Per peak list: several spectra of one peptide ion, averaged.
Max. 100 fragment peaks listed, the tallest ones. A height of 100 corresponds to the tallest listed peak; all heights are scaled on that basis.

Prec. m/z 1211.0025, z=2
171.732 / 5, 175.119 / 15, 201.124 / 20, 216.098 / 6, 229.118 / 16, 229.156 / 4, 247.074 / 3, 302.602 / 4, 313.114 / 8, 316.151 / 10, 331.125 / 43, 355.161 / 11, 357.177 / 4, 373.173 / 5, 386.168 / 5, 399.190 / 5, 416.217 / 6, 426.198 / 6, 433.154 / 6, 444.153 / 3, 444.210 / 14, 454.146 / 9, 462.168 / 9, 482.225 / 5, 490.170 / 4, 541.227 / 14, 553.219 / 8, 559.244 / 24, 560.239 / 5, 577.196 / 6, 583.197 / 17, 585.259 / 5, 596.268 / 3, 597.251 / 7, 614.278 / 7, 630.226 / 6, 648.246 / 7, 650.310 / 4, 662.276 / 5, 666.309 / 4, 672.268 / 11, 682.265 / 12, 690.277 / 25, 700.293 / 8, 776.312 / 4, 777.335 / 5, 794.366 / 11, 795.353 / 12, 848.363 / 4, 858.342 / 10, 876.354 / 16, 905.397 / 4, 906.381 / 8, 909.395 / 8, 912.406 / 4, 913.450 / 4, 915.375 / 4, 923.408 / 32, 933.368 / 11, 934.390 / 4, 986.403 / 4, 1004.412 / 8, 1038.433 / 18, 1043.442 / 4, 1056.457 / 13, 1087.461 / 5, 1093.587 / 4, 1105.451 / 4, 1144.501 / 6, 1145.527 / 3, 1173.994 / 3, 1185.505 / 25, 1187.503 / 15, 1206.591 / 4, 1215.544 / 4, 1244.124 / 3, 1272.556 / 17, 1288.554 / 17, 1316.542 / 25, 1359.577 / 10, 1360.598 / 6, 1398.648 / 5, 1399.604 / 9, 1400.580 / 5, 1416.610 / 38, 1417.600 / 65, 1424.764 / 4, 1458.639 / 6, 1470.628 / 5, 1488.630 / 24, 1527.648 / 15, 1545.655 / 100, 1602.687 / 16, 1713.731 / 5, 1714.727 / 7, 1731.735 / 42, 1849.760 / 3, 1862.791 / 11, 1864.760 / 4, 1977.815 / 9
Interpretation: DLSGADMWGATMFDQLVC(+305.07)R
ID confidence: 99%
Modified residues: glutathionylation on C18
Chemical formula: C100H153N27O35S4
Matched intensity: 69%
Source protein: Quinoprotein glucose dehydrogenase (gcd, P15877)
Taxon: Escherichia coli
Interpreted peaks:
1545.655  y11
1417.600  y9
331.125  int(SGAD)
1731.735  y12
923.408  y5
1316.542  y8
690.277  b7
1185.505  y7
1488.630  y10
559.244  b6
201.124  a2
1038.433  y6
583.197  y2
229.118  b2
876.354  b8
175.119  y1
1527.648  y11-H2O
444.210  b5
541.227  b6-H2O
682.265  y3
795.353  y4
933.368  b9
355.161  b4-H2O
1862.791  y13
672.268  b7-H2O
316.151  b3
858.342  b8-H2O
1977.815  y14
906.381  y5-NH3
1004.412  b10
700.293  y9-H2O^2
1714.727  y12-H2O 13C
426.198  b5-H2O
433.154  int(DMW)
216.098  int(SGA)
416.217  a5
1713.731  y12-H2O
1470.628  y10-H2O
662.276  a7
1087.461  b11-H2O
777.335  y4-H2O
1400.580  y9-NH3
373.173  b4
560.239  b6 13C
848.363  a8
986.403  b10-H2O
1105.451  b11
490.170  int(DMWG)
357.177  int(DQL)
915.375  b9-H2O
247.074  int(DM)

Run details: Origin (species): Escherichia coli. Dissociation method: HCD.